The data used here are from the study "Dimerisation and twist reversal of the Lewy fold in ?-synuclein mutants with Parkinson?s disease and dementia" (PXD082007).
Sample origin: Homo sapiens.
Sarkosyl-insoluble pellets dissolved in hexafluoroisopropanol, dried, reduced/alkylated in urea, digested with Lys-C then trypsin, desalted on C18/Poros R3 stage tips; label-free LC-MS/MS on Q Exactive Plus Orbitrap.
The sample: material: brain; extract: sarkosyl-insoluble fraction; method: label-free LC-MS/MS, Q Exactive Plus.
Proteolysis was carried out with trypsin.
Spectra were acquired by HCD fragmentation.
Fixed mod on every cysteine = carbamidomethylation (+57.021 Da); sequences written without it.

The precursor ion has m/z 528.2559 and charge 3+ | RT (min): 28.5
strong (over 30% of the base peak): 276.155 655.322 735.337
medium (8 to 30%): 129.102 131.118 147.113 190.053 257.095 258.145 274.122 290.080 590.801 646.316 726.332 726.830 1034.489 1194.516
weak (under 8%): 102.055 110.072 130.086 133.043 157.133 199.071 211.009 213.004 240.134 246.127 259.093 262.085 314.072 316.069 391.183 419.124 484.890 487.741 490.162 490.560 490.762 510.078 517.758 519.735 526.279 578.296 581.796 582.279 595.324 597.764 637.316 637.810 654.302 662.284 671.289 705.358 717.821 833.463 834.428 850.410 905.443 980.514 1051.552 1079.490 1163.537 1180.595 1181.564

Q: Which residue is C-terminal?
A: That is lysine (K).

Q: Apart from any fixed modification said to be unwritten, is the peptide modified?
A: No, none.

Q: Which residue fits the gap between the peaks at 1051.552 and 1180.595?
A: They sit 129.043 apart, and that matches glutamate (E) (residue mass 129.043).

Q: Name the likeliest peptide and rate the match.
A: ICEEAFARSKDEK - 0.99

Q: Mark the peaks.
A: imm(E) (102.055), y1-H2O+ (129.102), y1-NH3+ (130.086), imm(C(cam)) (133.043), y1+ (147.113), a2+ (246.127), y2-H2O+ (258.145), int. EE (259.093), int. CE-CO (262.085), b2+ (274.122), y2+ (276.155), int. CE (290.080), y3+ (391.183), int. CEE (419.124), int. CEEA (490.162), y12+++ (490.560), y8++ (490.762), y9++ (526.279), y10-H2O++ (581.796), y10++ (590.801), y11-H2O++ (646.316), b11++ (654.302), y11++ (655.322), y12-H2O++ (726.332), y12-NH3++ (726.830), y12++ (735.337), y8+ (980.514), y9+ (1051.552), y10+ (1180.595)